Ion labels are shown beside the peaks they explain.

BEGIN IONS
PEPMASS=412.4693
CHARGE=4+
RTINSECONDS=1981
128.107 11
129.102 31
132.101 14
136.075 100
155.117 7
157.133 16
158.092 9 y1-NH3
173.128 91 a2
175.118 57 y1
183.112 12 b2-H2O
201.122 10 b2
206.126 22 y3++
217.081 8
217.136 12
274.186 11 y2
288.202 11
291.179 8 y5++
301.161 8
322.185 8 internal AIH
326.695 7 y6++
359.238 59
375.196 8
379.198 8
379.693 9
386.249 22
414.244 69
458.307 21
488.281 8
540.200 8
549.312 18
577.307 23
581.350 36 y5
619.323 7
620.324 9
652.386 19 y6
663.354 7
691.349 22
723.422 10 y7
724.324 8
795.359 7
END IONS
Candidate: TVAIHSEADAAGLHVR (90%)
Matched intensity: 36%; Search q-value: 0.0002; Protein: Biotin carboxylase (accC, A0A0K2GCB2); Taxon: Nitrospira moscoviensis; Measured neutral mass: 1645.848 Da

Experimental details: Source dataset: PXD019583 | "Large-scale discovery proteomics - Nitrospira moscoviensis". The sample derives from Nitrospira moscoviensis. Experimental condition: run type: fraction series; strain: M-1; genome: NZ_CP011801.1; material: cells; medium: NOB mineral salts medium with nitrite; setting: membrane bioreactor, steady state; extract: soluble protein fraction, high pH reversed-phase fractionated; fraction: high pH fraction 3. The protease used was trypsin. Acquired on Q Exactive.